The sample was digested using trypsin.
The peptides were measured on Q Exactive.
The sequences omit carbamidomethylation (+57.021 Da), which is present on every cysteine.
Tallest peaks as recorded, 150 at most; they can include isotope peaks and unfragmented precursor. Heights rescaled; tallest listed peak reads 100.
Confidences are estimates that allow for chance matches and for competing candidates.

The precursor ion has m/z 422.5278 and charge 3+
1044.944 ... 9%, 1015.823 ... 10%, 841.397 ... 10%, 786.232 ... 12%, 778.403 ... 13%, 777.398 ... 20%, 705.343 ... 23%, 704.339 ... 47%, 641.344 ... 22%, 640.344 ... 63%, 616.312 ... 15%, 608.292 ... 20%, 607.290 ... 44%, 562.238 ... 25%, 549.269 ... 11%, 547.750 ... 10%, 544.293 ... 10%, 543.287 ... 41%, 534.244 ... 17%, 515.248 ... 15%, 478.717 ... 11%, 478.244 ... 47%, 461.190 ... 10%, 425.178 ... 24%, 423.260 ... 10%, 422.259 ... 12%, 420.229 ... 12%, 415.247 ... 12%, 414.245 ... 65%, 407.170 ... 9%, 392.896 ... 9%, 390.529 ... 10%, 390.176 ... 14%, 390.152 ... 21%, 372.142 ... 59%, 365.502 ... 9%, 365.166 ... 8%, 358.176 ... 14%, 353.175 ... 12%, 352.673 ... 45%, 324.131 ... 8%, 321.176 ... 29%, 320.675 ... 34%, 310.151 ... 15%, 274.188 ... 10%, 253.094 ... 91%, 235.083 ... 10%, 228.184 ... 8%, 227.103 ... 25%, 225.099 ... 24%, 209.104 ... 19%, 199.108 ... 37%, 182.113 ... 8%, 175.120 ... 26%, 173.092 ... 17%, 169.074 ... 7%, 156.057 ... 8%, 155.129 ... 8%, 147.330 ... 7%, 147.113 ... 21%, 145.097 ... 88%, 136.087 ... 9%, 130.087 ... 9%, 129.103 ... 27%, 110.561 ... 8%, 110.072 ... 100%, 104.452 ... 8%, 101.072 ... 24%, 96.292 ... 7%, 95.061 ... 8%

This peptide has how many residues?
Residue count: 11.

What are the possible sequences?
TAHDHPEGM(ox)VR (0.99)

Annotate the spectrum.
* 110.072 = Imm-H
* 145.097 = a2
* 173.092 = b2
* 175.120 = y1
* 274.188 = y2
* 310.151 = b3
* 320.675 = y6-CH4SO²⁺
* 324.131 = internal AHD
* 352.673 = y6²⁺
* 353.175 = y6²⁺ isotope
* 365.166 = y9³⁺
* 365.502 = y9³⁺ isotope
* 390.152 = internal HDH
* 407.170 = b4-H2O
* 414.245 = y4-CH4SO
* 415.247 = y4-CH4SO isotope
* 425.178 = b4
* 461.190 = internal AHDH
* 478.244 = y4
* 478.717 = y8²⁺
* 534.244 = a5
* 543.287 = y5-CH4SO
* 544.293 = y5-CH4SO isotope
* 562.238 = b5
* 607.290 = y5
* 608.292 = y5 isotope
* 640.344 = y6-CH4SO
* 641.344 = y6-CH4SO isotope
* 704.339 = y6
* 705.343 = y6 isotope
* 777.398 = y7-CH4SO
* 778.403 = y7-CH4SO isotope
* 841.397 = y7